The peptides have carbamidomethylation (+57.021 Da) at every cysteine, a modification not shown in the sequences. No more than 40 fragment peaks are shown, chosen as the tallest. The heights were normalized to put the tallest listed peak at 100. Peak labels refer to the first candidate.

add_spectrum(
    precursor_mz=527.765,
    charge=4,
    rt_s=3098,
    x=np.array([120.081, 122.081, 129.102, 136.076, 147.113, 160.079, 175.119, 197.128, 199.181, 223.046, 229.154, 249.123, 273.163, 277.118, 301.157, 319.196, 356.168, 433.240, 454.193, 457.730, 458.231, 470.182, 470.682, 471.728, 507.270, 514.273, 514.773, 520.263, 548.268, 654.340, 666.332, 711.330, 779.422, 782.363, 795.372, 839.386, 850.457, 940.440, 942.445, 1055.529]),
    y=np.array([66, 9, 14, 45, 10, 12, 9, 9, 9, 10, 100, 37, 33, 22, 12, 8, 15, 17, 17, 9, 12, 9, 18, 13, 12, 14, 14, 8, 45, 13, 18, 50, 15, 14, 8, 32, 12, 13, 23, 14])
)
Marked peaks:
147.113 y1
319.196 y3
433.240 y4
548.268 y5
711.330 y6
356.168 y6^2+
782.363 y7
839.386 y8
940.440 y9
277.118 b2
795.372 b7
942.445 b8
471.728 b8^2+
1055.529 b9
129.102 y1-H2O
249.123 a2
666.332 internal PIHGNF
120.081 imm(F)
136.076 imm(Y)
First choice: FEPIHGNFLLTGAYDNTAK (prob. 0.99)
PTMs: none; Chemical formula: C97H142N24O29; Calculated monoisotopic mass: 2107.0375 Da; Organism: Homo sapiens; Order not shown by the fragments: F1-E2, P3-N7, T17-A18

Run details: The biological material was derived from Homo sapiens. Proteins were proteolysed with trypsin. Fragmentation by HCD.